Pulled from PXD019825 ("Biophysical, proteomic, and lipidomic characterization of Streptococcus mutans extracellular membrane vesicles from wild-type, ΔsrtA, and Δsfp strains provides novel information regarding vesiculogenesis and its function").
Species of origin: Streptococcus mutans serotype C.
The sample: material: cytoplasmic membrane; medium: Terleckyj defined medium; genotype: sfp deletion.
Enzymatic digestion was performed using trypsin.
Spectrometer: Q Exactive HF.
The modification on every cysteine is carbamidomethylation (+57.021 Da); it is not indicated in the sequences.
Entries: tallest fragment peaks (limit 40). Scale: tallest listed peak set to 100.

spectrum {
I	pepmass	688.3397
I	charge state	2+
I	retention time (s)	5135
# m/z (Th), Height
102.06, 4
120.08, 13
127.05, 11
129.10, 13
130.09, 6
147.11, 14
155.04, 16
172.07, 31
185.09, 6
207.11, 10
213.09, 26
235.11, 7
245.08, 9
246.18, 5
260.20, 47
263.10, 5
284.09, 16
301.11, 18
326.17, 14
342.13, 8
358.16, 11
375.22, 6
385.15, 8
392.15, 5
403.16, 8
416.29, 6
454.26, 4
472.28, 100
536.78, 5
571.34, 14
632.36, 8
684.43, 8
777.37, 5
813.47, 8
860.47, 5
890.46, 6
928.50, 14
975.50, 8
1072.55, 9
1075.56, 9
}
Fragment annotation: 147.11 is y1; 260.20 is y2; 375.22 is y3; 472.28 is y4; 571.34 is y5; 684.43 is y6; 813.47 is y7; 928.50 is y8; 1075.56 is y9; 172.07 is b2; 301.11 is b3; 129.10 is y1-H2O; 130.09 is y1-NH3; 454.26 is y4-H2O; 155.04 is b2-NH3; 284.09 is b3-NH3; 185.09 is int(PD-CO); 213.09 is int(PD); 235.11 is int(FD-CO); 245.08 is int(DE); 263.10 is int(FD); 326.17 is int(PDI); 358.16 is int(DEL); 392.15 is int(EFD); 102.06 is imm. E; 120.08 is imm. F
Suggested sequence: GNEFDELVPDIK (prob. 99%)
Monoisotopic mass: 1374.6667 Da
Bonds covered: 10 of 11
Protein: UDP-N-acetylmuramoylalanine--D-glutamate ligase (murD, Q8DVE3)
Measured neutral mass: 1374.665 Da
Stretches of unproven order: G1-N2